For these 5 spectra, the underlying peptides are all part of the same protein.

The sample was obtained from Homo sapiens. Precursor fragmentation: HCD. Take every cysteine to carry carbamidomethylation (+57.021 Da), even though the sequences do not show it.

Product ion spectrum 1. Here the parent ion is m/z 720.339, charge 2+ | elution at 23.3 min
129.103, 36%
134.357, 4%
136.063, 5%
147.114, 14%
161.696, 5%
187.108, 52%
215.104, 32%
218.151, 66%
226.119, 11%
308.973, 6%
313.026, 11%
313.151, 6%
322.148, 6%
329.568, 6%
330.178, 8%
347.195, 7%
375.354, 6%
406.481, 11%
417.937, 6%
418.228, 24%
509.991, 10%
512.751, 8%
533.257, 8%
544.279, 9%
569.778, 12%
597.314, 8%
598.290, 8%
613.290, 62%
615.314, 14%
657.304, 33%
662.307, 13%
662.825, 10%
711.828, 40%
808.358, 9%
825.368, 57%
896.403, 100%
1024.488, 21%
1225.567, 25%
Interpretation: DVSNKAYEDAEAK - high
Explained peaks:
129.103, 36% [y1-H2O]
134.357, 4% [unknown]
136.063, 5% [unknown]
147.114, 14% [y1]
161.696, 5% [unknown]
187.108, 52% [a2]
215.104, 32% [b2]
218.151, 66% [y2]
226.119, 11% [unknown]
308.973, 6% [unknown]
313.026, 11% [unknown]
313.151, 6% [unknown]
322.148, 6% [unknown]
329.568, 6% [unknown]
330.178, 8% [int SNK]
347.195, 7% [y3]
375.354, 6% [unknown]
406.481, 11% [unknown]
417.937, 6% [unknown]
418.228, 24% [y4]
509.991, 10% [unknown]
512.751, 8% [y9^2]
533.257, 8% [y5]
544.279, 9% [b5]
569.778, 12% [y10^2]
597.314, 8% [unknown]
598.290, 8% [b6-NH3]
613.290, 62% [y11^2]
615.314, 14% [b6]
657.304, 33% [unknown]
662.307, 13% [y6]
662.825, 10% [y12^2]
711.828, 40% [precursor-NH3^2]
808.358, 9% [unknown]
825.368, 57% [y7]
896.403, 100% [y8]
1024.488, 21% [y9]
1225.567, 25% [y11]

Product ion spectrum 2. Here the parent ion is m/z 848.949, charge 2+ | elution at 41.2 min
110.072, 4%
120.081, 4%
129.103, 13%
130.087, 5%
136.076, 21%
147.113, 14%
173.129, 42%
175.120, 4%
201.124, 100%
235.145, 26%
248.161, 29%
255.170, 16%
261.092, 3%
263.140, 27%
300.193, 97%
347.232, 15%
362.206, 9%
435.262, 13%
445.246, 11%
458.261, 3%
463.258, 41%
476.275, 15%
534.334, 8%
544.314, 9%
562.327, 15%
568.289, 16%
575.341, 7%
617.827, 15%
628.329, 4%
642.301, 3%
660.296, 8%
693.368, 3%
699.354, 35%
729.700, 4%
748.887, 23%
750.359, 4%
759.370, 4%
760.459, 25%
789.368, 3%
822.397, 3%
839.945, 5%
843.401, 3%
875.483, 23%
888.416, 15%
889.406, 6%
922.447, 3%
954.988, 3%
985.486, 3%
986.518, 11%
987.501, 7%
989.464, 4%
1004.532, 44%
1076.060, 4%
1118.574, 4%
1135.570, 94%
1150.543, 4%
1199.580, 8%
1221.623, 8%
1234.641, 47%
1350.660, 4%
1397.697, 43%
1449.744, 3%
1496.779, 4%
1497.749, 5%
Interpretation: SLVYVMEDGKVEVTK - high
Explained peaks:
110.072, 4% [unknown]
120.081, 4% [unknown]
129.103, 13% [y1-H2O]
130.087, 5% [y1-NH3]
136.076, 21% [imm. Y]
147.113, 14% [y1]
173.129, 42% [a2]
175.120, 4% [unknown]
201.124, 100% [b2]
235.145, 26% [int VY-CO]
248.161, 29% [y2]
255.170, 16% [unknown]
261.092, 3% [int ME]
263.140, 27% [int VY]
300.193, 97% [b3]
347.232, 15% [y3]
362.206, 9% [int VYV]
435.262, 13% [a4]
445.246, 11% [b4-H2O]
458.261, 3% [y4-H2O]
463.258, 41% [b4]
476.275, 15% [y4]
534.334, 8% [a5]
544.314, 9% [b5-H2O]
562.327, 15% [b5]
568.289, 16% [y10^2]
575.341, 7% [y5]
617.827, 15% [y11^2]
628.329, 4% [unknown]
642.301, 3% [unknown]
660.296, 8% [unknown]
693.368, 3% [b6]
699.354, 35% [y12^2]
729.700, 4% [unknown]
748.887, 23% [y13^2]
750.359, 4% [unknown]
759.370, 4% [unknown]
760.459, 25% [y7]
789.368, 3% [unknown]
822.397, 3% [unknown]
839.945, 5% [precursor-H2O^2]
843.401, 3% [unknown]
875.483, 23% [y8]
888.416, 15% [unknown]
889.406, 6% [unknown]
922.447, 3% [unknown]
954.988, 3% [unknown]
985.486, 3% [unknown]
986.518, 11% [y9-H2O]
987.501, 7% [y9-NH3]
989.464, 4% [unknown]
1004.532, 44% [y9]
1076.060, 4% [unknown]
1118.574, 4% [unknown]
1135.570, 94% [y10]
1150.543, 4% [unknown]
1199.580, 8% [unknown]
1221.623, 8% [b11]
1234.641, 47% [y11]
1350.660, 4% [b12]
1397.697, 43% [y12]
1449.744, 3% [b13]
1496.779, 4% [y13]
1497.749, 5% [unknown]

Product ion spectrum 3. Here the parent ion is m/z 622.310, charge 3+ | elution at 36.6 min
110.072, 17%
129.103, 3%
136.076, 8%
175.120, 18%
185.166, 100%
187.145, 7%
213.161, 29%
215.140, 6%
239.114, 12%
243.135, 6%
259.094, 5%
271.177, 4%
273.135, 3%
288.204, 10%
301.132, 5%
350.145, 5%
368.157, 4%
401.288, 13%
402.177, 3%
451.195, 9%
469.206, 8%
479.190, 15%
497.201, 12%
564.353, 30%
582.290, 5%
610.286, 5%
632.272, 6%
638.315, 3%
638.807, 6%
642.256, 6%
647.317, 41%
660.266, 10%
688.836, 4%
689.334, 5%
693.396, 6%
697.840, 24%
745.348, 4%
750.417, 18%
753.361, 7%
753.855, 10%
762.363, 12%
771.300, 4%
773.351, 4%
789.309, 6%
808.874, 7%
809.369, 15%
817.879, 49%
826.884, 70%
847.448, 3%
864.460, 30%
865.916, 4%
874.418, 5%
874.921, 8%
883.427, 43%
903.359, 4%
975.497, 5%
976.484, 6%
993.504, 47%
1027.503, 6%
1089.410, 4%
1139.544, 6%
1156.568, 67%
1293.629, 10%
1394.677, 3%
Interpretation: VLEETHYENGEYIIR - high
Explained peaks:
110.072, 17% [imm. H]
129.103, 3% [unknown]
136.076, 8% [imm. Y]
175.120, 18% [y1]
185.166, 100% [a2]
187.145, 7% [unknown]
213.161, 29% [b2]
215.140, 6% [int LE-CO]
239.114, 12% [int TH]
243.135, 6% [int LE]
259.094, 5% [int EE]
271.177, 4% [y2-NH3]
273.135, 3% [int HY-CO]
288.204, 10% [y2]
301.132, 5% [int HY]
350.145, 5% [int ETH-H2O]
368.157, 4% [int ETH]
401.288, 13% [y3]
402.177, 3% [int THY]
451.195, 9% [unknown]
469.206, 8% [unknown]
479.190, 15% [unknown]
497.201, 12% [int EETH]
564.353, 30% [y4]
582.290, 5% [unknown]
610.286, 5% [unknown]
632.272, 6% [unknown]
638.315, 3% [y10-H2O^2]
638.807, 6% [y10-NH3^2]
642.256, 6% [unknown]
647.317, 41% [y10^2]
660.266, 10% [unknown]
688.836, 4% [y11-H2O^2]
689.334, 5% [y11-NH3^2]
693.396, 6% [y5]
697.840, 24% [y11^2]
745.348, 4% [unknown]
750.417, 18% [y6]
753.361, 7% [y12-H2O^2]
753.855, 10% [y12-NH3^2]
762.363, 12% [y12^2]
771.300, 4% [unknown]
773.351, 4% [unknown]
789.309, 6% [unknown]
808.874, 7% [unknown]
809.369, 15% [unknown]
817.879, 49% [y13-H2O^2]
826.884, 70% [y13^2]
847.448, 3% [unknown]
864.460, 30% [y7]
865.916, 4% [unknown]
874.418, 5% [y14-H2O^2]
874.921, 8% [y14-NH3^2]
883.427, 43% [y14^2]
903.359, 4% [unknown]
975.497, 5% [y8-H2O]
976.484, 6% [y8-NH3]
993.504, 47% [y8]
1027.503, 6% [unknown]
1089.410, 4% [unknown]
1139.544, 6% [y9-NH3]
1156.568, 67% [y9]
1293.629, 10% [y10]
1394.677, 3% [y11]

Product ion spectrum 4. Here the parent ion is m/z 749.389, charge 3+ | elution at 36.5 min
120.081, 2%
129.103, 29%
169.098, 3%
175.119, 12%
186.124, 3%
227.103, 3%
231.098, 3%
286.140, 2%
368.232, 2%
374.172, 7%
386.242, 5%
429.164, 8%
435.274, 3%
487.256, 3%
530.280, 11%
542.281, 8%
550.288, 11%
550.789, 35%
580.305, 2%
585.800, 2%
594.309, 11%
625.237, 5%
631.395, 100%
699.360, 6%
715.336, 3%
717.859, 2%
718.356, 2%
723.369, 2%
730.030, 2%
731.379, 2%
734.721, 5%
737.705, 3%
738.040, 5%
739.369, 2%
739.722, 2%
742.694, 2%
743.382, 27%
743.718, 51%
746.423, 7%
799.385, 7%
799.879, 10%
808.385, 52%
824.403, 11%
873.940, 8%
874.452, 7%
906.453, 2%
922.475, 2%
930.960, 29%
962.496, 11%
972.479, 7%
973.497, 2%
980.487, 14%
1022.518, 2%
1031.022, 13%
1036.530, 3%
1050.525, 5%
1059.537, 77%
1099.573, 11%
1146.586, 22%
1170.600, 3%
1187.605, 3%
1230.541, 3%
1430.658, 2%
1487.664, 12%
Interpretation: KGTVNVTREDSPSEDPVFLR - high
Explained peaks:
120.081, 2% [imm. F]
129.103, 29% [unknown]
169.098, 3% [b2-NH3]
175.119, 12% [y1]
186.124, 3% [b2]
227.103, 3% [unknown]
231.098, 3% [unknown]
286.140, 2% [unknown]
368.232, 2% [b4-H2O]
374.172, 7% [unknown]
386.242, 5% [b4]
429.164, 8% [int EDSP]
435.274, 3% [y3]
487.256, 3% [unknown]
530.280, 11% [y9^2]
542.281, 8% [b10-NH3^2]
550.288, 11% [unknown]
550.789, 35% [b10^2]
580.305, 2% [unknown]
585.800, 2% [b11-NH3^2]
594.309, 11% [b11^2]
625.237, 5% [unknown]
631.395, 100% [y5]
699.360, 6% [unknown]
715.336, 3% [unknown]
717.859, 2% [unknown]
718.356, 2% [unknown]
723.369, 2% [unknown]
730.030, 2% [unknown]
731.379, 2% [unknown]
734.721, 5% [unknown]
737.705, 3% [unknown]
738.040, 5% [unknown]
739.369, 2% [unknown]
739.722, 2% [unknown]
742.694, 2% [unknown]
743.382, 27% [precursor-H2O^3]
743.718, 51% [precursor-NH3^3]
746.423, 7% [y6]
799.385, 7% [b15-H2O^2]
799.879, 10% [b15-NH3^2]
808.385, 52% [b15^2]
824.403, 11% [y14^2]
873.940, 8% [y15^2]
874.452, 7% [unknown]
906.453, 2% [b17^2]
922.475, 2% [unknown]
930.960, 29% [y16^2]
962.496, 11% [y8]
972.479, 7% [unknown]
973.497, 2% [unknown]
980.487, 14% [y17^2]
1022.518, 2% [y18-NH3^2]
1031.022, 13% [y18^2]
1036.530, 3% [b19^2]
1050.525, 5% [y19-H2O^2]
1059.537, 77% [unknown]
1099.573, 11% [unknown]
1146.586, 22% [y10]
1170.600, 3% [unknown]
1187.605, 3% [b11]
1230.541, 3% [unknown]
1430.658, 2% [unknown]
1487.664, 12% [unknown]

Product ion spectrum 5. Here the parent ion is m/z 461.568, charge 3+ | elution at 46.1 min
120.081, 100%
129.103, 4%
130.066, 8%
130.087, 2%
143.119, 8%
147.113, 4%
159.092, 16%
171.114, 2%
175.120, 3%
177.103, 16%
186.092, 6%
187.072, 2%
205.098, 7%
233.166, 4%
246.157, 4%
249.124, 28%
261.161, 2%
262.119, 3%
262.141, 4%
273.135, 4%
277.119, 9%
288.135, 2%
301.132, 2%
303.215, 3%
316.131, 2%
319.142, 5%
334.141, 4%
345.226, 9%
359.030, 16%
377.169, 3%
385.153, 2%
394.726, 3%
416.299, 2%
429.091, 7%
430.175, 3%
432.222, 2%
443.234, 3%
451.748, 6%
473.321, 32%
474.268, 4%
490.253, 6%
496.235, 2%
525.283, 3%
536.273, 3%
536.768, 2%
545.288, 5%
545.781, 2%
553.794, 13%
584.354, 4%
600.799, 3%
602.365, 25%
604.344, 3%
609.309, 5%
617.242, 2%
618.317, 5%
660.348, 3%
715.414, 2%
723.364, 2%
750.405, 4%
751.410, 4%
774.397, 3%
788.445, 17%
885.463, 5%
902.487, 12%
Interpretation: FEGFNWEGLRK - high
Explained peaks:
120.081, 100% [imm. F]
129.103, 4% [y1-H2O]
130.066, 8% [unknown]
130.087, 2% [y1-NH3]
143.119, 8% [int GL-CO]
147.113, 4% [y1]
159.092, 16% [imm. W]
171.114, 2% [int GL]
175.120, 3% [unknown]
177.103, 16% [int GF-CO]
186.092, 6% [unknown]
187.072, 2% [int EG]
205.098, 7% [int GF]
233.166, 4% [unknown]
246.157, 4% [unknown]
249.124, 28% [a2]
261.161, 2% [unknown]
262.119, 3% [int FN]
262.141, 4% [unknown]
273.135, 4% [int NW-CO]
277.119, 9% [b2]
288.135, 2% [unknown]
301.132, 2% [int NW]
303.215, 3% [y2]
316.131, 2% [b3-H2O]
319.142, 5% [int GFN]
334.141, 4% [b3]
345.226, 9% [unknown]
359.030, 16% [unknown]
377.169, 3% [unknown]
385.153, 2% [unknown]
394.726, 3% [y6^2]
416.299, 2% [y3]
429.091, 7% [unknown]
430.175, 3% [int NWE]
432.222, 2% [unknown]
443.234, 3% [y7-NH3^2]
451.748, 6% [y7^2]
473.321, 32% [y4]
474.268, 4% [unknown]
490.253, 6% [unknown]
496.235, 2% [unknown]
525.283, 3% [y8^2]
536.273, 3% [unknown]
536.768, 2% [unknown]
545.288, 5% [unknown]
545.781, 2% [unknown]
553.794, 13% [y9^2]
584.354, 4% [y5-H2O]
600.799, 3% [unknown]
602.365, 25% [y5]
604.344, 3% [unknown]
609.309, 5% [y10-H2O^2]
617.242, 2% [unknown]
618.317, 5% [y10^2]
660.348, 3% [unknown]
715.414, 2% [unknown]
723.364, 2% [unknown]
750.405, 4% [unknown]
751.410, 4% [unknown]
774.397, 3% [unknown]
788.445, 17% [y6]
885.463, 5% [y7-NH3]
902.487, 12% [y7]

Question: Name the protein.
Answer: cGMP-dependent protein kinase 1 (PRKG1, Q13976).

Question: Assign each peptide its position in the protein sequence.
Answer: SLVYVMEDGKVEVTK (138-152), VLEETHYENGEYIIR (236-250), KGTVNVTREDSPSEDPVFLR (263-282), DVSNKAYEDAEAK (330-342), FEGFNWEGLRK (619-629).

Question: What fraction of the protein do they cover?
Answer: Covered: 74 of 671 residues = 11%.